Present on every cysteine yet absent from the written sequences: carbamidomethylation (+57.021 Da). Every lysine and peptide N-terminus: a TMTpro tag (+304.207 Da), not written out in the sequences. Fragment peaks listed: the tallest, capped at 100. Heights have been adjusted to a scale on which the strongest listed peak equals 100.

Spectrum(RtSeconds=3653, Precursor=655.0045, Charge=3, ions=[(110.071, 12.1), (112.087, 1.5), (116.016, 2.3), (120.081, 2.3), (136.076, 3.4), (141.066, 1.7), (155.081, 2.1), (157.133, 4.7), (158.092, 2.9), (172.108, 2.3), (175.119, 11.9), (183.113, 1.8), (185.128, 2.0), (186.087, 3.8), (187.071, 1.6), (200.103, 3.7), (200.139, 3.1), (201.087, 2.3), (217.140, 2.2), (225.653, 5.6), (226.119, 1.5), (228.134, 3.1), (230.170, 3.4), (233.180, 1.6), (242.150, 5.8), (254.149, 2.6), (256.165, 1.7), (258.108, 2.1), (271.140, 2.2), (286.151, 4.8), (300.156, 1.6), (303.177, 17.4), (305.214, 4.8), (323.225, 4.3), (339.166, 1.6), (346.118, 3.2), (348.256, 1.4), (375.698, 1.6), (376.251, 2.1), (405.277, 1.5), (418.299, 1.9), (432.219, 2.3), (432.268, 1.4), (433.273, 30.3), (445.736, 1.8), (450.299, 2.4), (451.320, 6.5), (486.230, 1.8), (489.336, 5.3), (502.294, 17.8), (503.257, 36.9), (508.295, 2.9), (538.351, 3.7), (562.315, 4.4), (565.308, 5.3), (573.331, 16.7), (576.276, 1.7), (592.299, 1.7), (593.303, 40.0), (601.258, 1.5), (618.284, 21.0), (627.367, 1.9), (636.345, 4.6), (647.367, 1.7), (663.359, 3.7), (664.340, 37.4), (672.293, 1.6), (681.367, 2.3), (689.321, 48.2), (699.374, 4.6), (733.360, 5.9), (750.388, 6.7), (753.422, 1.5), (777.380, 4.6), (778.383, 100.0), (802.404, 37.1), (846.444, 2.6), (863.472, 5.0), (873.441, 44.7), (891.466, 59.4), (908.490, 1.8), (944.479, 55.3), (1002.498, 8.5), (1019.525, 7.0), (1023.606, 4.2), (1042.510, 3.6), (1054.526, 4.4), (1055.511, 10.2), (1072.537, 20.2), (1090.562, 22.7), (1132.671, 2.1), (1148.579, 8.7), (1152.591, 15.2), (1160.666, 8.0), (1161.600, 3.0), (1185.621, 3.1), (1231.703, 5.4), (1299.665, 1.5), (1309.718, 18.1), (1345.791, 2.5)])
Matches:
  QCANLQAAIADAEQR (0.99)
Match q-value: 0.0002
Neutral mass: 1961.992 Da
Residues the ladder does not order: none
Labelled peaks: y1 = 175.12, y2 = 303.18, y3 = 432.22, y4 = 503.26, y5 = 618.28, y6 = 689.32, y7 = 802.40, y8 = 873.44, y9 = 944.48, y10 = 1072.54, y11 = 1185.62, y12 = 1299.67, b1 = 433.27, b2 = 593.30, b3 = 664.34, b4 = 778.38, b5 = 891.47, b6 = 1019.53, b7 = 1090.56, b8 = 1161.60, y1-17 = 158.09, y2-17 = 286.15, y4-17 = 486.23, y5-17 = 601.26, y6-17 = 672.29, y10-18 = 1054.53, y10-17 = 1055.51, b2-17 = 576.28, b6-17 = 1002.50, a1 = 405.28, a2 = 565.31, a3 = 636.35, a4 = 750.39, a5 = 863.47, AI-28 internal = 157.13, QA-28 internal = 172.11, AI internal = 185.13, AN internal = 186.09, AD internal = 187.07, QA internal = 200.10, NL-28 internal = 200.14, AE internal = 201.09, NL internal = 228.13, LQ internal = 242.15, AAI internal = 256.17, EQ internal = 258.11, QAA internal = 271.14, IAD internal = 300.16, CAN internal = 346.12, immonium R-17 = 112.09, cleaved tag = 305.21

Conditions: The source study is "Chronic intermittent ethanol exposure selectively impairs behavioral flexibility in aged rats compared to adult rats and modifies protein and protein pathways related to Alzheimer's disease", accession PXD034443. The material is from Rattus norvegicus. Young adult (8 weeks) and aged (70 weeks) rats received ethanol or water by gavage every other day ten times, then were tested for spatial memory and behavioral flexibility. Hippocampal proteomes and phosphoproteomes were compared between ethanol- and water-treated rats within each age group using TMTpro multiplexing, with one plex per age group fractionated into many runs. Experimental condition: material: hippocampus; time: aged (70 weeks old at start); tmt mix: ethanol gavage and water gavage rats; fraction: 17. enzyme=trypsin. Recorded on Q Exactive HF.